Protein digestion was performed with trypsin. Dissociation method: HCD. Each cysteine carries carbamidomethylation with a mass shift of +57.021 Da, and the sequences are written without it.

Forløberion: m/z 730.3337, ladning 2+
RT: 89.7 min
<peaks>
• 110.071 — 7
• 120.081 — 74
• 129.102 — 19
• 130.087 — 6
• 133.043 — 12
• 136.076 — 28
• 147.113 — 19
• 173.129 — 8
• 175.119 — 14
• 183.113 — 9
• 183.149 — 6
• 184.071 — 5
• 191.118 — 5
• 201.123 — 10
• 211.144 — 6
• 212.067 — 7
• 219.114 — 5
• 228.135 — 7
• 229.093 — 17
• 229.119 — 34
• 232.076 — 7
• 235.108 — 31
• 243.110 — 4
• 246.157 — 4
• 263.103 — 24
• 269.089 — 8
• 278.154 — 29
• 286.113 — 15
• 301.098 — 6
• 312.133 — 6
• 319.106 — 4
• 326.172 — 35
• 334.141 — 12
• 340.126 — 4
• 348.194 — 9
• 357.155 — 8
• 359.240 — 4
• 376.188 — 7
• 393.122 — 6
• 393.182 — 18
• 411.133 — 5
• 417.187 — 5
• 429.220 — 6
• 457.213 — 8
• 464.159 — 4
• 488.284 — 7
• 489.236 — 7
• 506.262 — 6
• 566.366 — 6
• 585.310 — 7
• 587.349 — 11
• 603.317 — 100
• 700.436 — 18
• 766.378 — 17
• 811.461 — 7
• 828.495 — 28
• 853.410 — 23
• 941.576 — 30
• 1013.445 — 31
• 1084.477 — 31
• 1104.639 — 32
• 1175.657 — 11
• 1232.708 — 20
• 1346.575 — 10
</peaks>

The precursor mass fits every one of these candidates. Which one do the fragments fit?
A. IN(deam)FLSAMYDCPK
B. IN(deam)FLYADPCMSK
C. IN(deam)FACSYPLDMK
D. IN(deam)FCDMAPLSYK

Answer: C
How many b and y ions match? 5 for A, 5 for B, 12 for C and 5 for D.

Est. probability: 0.99
Assigned peaks:
* 120.081 = imm F
* 129.102 = y1-H2O
* 130.087 = y1-NH3
* 133.043 = imm C(cam)
* 136.076 = imm Y
* 147.113 = y1
* 183.149 = internal-PL-CO
* 191.118 = internal-FA-CO
* 201.123 = a2
* 211.144 = internal-PL
* 219.114 = internal-FA
* 229.119 = b2
* 232.076 = internal-AC
* 235.108 = internal-N(deam)F-CO
* 263.103 = internal-N(deam)F
* 278.154 = y2
* 301.098 = internal-ACS-H2O
* 319.106 = internal-ACS
* 326.172 = internal-PLD
* 334.141 = internal-N(deam)FA
* 348.194 = a3
* 376.188 = b3
* 393.122 = internal-CSY-H2O
* 393.182 = y3
* 411.133 = internal-CSY
* 429.220 = b4-H2O
* 457.213 = internal-PLDM
* 489.236 = y4-NH3
* 506.262 = y4
* 585.310 = y5-H2O
* 603.317 = y5
* 766.378 = y6
* 853.410 = y7
* 1013.445 = y8
* 1084.477 = y9
* 1346.575 = y11